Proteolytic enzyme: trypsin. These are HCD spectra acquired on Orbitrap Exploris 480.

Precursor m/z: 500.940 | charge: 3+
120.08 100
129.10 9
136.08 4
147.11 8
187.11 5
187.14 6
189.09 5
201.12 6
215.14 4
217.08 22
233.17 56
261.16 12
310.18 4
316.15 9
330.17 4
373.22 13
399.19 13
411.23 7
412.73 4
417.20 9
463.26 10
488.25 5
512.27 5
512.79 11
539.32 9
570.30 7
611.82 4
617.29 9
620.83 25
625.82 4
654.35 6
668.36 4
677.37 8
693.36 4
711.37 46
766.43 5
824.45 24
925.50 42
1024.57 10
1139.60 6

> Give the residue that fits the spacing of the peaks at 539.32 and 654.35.
Spacing 115.03 -> aspartate (D), residue mass 115.03.

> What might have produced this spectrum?
FLTDVTIGDKTYK - secure, 99%

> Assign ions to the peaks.
120.08 [imm. F]; 129.10 [y1-H2O]; 136.08 [imm. Y]; 147.11 [y1]; 187.14 [internal LT-CO]; 189.09 [internal TD-CO]; 201.12 [internal VT]; 215.14 [internal LT]; 217.08 [internal TD]; 233.17 [a2]; 261.16 [b2]; 310.18 [y2]; 316.15 [internal TDV]; 330.17 [internal LTD]; 411.23 [y3]; 412.73 [y7++]; 417.20 [internal TDVT]; 463.26 [y8++]; 512.79 [y9++]; 539.32 [y4]; 570.30 [y10++]; 611.82 [y11-H2O++]; 620.83 [y11++]; 654.35 [y5]; 668.36 [y12-H2O++]; 677.37 [y12++]; 693.36 [y6-H2O]; 711.37 [y6]; 824.45 [y7]; 925.50 [y8]; 1024.57 [y9]; 1139.60 [y10]

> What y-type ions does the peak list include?
y1, y2, y3, y4, y5, y6, y7, y8, y9, y10, y11 and y12.